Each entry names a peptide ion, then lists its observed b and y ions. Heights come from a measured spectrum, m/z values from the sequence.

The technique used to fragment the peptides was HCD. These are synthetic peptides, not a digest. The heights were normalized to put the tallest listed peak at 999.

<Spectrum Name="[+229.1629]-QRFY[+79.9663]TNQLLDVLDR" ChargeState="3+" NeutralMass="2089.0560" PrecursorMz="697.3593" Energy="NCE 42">
<moz>120.081 175.119 257.669 290.146 331.203 358.229 403.230 452.718 502.298 514.330 560.263 617.325 624.292 680.834 730.409 737.376 794.890 843.493 958.479 971.552 1085.595 1119.519</moz>
<I>110 999 160 70 70 60 110 90 649 30 300 310 549 130 310 50 170 150 20 30 40 40</I>
<ion>"imm. F" "y1" "b2²⁺" "y2" "b3²⁺" "b1" "y3" "b4²⁺" "y4" "b2" "b6²⁺" "y5" "b7²⁺" "b8²⁺" "y6" "b9²⁺" "b10²⁺" "y7" "b13²⁺" "y8" "y9" "b6"</ion>
</Spectrum>

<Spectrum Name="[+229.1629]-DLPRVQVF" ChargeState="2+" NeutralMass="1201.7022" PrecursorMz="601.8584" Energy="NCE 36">
<moz>166.086 265.155 345.197 356.221 393.213 405.755 458.281 469.785 519.319 745.436 810.503 858.520 938.562</moz>
<I>170 80 440 230 20 40 480 380 160 300 60 999 60</I>
<ion>"y1" "y2" "b1" "b4²⁺" "y3" "b5²⁺" "b2" "b6²⁺" "b7²⁺" "y6" "b5" "y7" "b6"</ion>
</Spectrum>

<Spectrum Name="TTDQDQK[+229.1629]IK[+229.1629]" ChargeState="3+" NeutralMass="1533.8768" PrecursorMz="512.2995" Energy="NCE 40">
<moz>203.103 318.130 376.276 423.812 487.842 489.360 545.355 609.385 666.898 717.422 846.618</moz>
<I>320 60 949 549 999 629 719 430 679 60 20</I>
<ion>"b2" "b3" "y1" "y3²⁺" "y4²⁺" "y2" "y5²⁺" "y6²⁺" "y7²⁺" "y8²⁺" "y3"</ion>
</Spectrum>

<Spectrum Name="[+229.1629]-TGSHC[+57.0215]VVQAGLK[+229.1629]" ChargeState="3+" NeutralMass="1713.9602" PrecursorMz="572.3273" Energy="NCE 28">
<moz>306.669 373.242 376.276 386.684 422.776 436.218 475.271 485.753 489.360 546.381 549.782 552.326 585.300 612.330 613.811 617.418 670.353 745.477 772.361 844.545 871.429 943.614 970.498</moz>
<I>60 30 260 879 30 999 30 679 120 669 709 20 410 160 170 559 40 380 40 230 50 30 70</I>
<ion>"b4²⁺" "y5²⁺" "y1" "b5²⁺" "y6²⁺" "b6²⁺" "b3" "b7²⁺" "y2" "y3" "b8²⁺" "y8²⁺" "b9²⁺" "b4" "b10²⁺" "y4" "b11²⁺" "y5" "b5" "y6" "b6" "y7" "b7"</ion>
</Spectrum>

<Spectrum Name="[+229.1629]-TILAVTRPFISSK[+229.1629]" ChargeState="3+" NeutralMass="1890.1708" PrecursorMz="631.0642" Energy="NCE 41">
<moz>331.218 332.216 376.276 444.302 454.276 463.308 492.824 532.327 541.350 550.340 557.386 582.851 614.884 628.423 632.385 663.424 667.903 671.426 714.942 724.445 727.492 758.458 780.987 810.492 828.539 907.545 984.640 1063.646 1164.694 1263.762 1334.799 1447.883</moz>
<I>523 63 254 476 48 285 222 63 32 761 555 48 48 999 48 349 159 32 16 254 491 48 254 206 143 809 16 16 32 32 48 16</I>
<ion>"b1" "y4²⁺" "y1" "b2" "y6²⁺" "y2" "b7²⁺" "y7²⁺" "b8²⁺" "y3" "b3" "y8²⁺" "b9²⁺" "b4" "y9²⁺" "y4" "y10²⁺" "b10²⁺" "b11²⁺" "y11²⁺" "b5" "b12²⁺" "y12²⁺" "y5" "b6" "y6" "b7" "y7" "y8" "y9" "y10" "y11"</ion>
</Spectrum>

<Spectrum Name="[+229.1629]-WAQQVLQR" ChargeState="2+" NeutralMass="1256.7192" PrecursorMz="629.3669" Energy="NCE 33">
<moz>175.119 303.178 416.250 487.287 515.330 615.345 643.389 743.404 771.447 842.484 955.556 1083.615</moz>
<I>989 130 659 280 90 340 130 539 190 999 290 180</I>
<ion>"y1" "y2" "b1" "b2" "y4" "b3" "y5" "b4" "y6" "y7" "b6" "b7"</ion>
</Spectrum>

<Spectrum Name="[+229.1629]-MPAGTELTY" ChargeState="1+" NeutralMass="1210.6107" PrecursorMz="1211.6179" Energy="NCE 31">
<moz>283.129 361.211 458.263 529.301 586.322 687.370 816.412 851.415 929.496 1030.544</moz>
<I>40 999 90 290 150 250 919 480 529 350</I>
<ion>"y2" "b1" "b2" "b3" "b4" "b5" "b6" "y8" "b7" "b8"</ion>
</Spectrum>

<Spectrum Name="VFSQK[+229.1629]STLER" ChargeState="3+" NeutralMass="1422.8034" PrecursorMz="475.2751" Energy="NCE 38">
<moz>175.119 247.144 304.162 417.246 481.795 518.293 545.825 589.341 605.325 662.875</moz>
<I>290 70 20 50 170 40 100 999 150 320</I>
<ion>"y1" "b2" "y2" "y3" "y6²⁺" "y4" "y7²⁺" "y8²⁺" "y5" "y9²⁺"</ion>
</Spectrum>

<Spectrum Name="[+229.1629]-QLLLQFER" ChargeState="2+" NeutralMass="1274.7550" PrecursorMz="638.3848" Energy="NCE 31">
<moz>175.119 304.162 358.229 451.230 471.313 579.289 584.397 692.373 697.481 805.457 825.540 918.541 972.608 1101.651</moz>
<I>999 60 609 80 450 110 739 220 609 290 609 500 200 330</I>
<ion>"y1" "y2" "b1" "y3" "b2" "y4" "b3" "y5" "b4" "y6" "b5" "y7" "b6" "b7"</ion>
</Spectrum>

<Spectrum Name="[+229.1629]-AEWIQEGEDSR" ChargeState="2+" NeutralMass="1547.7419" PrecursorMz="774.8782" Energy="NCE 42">
<moz>175.119 262.151 301.207 377.178 430.250 563.242 616.329 692.285 729.413 820.343 857.472 933.427 986.514 1119.506 1248.549</moz>
<I>190 999 170 70 460 110 300 30 110 30 60 20 10 30 10</I>
<ion>"y1" "y2" "b1" "y3" "b2" "y5" "b3" "y6" "b4" "y7" "b5" "y8" "b6" "y9" "y10"</ion>
</Spectrum>